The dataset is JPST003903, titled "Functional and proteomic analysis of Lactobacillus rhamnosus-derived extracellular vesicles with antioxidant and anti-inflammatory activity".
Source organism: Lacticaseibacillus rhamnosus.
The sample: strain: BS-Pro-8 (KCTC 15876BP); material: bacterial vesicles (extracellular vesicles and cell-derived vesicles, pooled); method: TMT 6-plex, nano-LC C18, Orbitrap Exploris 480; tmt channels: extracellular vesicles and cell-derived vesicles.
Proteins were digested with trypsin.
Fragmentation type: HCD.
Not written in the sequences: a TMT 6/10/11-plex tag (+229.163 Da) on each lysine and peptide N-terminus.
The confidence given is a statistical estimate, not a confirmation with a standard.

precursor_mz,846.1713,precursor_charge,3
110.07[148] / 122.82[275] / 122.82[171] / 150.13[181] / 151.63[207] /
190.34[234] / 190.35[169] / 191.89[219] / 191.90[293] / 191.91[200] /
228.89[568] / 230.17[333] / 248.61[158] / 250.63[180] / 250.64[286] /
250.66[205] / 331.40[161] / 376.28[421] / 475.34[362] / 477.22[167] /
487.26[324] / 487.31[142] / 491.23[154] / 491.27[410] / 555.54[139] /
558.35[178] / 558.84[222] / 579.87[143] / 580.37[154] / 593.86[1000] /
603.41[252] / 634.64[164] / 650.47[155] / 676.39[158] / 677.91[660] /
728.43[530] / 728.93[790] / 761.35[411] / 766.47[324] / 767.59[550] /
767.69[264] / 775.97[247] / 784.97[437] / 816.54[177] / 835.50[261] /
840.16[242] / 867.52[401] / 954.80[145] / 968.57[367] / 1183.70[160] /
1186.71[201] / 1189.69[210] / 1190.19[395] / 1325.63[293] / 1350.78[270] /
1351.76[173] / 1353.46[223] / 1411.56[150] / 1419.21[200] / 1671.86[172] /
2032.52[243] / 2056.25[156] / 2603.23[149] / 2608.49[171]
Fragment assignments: 593.86 (b7(2+)); 728.93 (b10(2+) isotope); 677.91 (b9(2+)); 728.43 (b10(2+)); 784.97 (b11(2+)); 376.28 (y1); 867.52 (y5); 968.57 (y6); 475.34 (y2); 230.17 (tag ion); 766.47 (y4); 1350.78 (y10); 835.50 (b12(2+)); 603.41 (y3); 775.97 (b11-18(2+)); 840.16 (p-18(3+)); 558.84 (b6(2+) isotope); 1186.71 (b7); 558.35 (b6(2+)); 816.54 (b3)
Ranked matches:
#1 QTKPTTAPATLTTYQVK, probability 0.99
Modified residues: only the fixed ones
Backbone bonds with an ion: 11 of 16
Precursor neutral mass: 2535.492 Da